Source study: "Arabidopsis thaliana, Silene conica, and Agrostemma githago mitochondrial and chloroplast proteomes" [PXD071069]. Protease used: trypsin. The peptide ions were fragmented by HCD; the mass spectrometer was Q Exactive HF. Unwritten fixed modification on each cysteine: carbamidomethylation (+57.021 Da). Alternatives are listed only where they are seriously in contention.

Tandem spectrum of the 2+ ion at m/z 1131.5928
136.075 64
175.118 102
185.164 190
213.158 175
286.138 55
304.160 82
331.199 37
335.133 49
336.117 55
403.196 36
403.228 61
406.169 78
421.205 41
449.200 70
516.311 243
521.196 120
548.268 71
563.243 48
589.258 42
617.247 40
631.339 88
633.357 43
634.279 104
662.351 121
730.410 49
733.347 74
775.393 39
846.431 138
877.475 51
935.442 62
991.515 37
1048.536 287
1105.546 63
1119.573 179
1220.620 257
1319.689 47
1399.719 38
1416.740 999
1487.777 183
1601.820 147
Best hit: IVLDGYNAPVTAGNFVDLVER
Confidence: firm, 99%
Molecular formula: C102H160N26O32
Theoretical neutral mass: 2261.1692 Da
Precursor error: +0.8 ppm
Bond coverage: 16 of 20
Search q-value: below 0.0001
Assignments: 136.08 Imm-Y, 175.12 y1, 185.16 a2, 213.16 b2, 286.14 internal LDG, 304.16 y2, 335.13 internal GYN, 336.12 internal DGY, 403.23 y3, 406.17 internal GYNA, 449.20 internal LDGY, 516.31 y4, 631.34 y5, 730.41 y6, 775.39 b7, 846.43 b8, 877.48 y7, 991.52 y8, 1048.54 y9, 1119.57 y10, 1220.62 y11, 1319.69 y12, 1399.72 y13-NH3, 1416.74 y13, 1487.78 y14, 1601.82 y15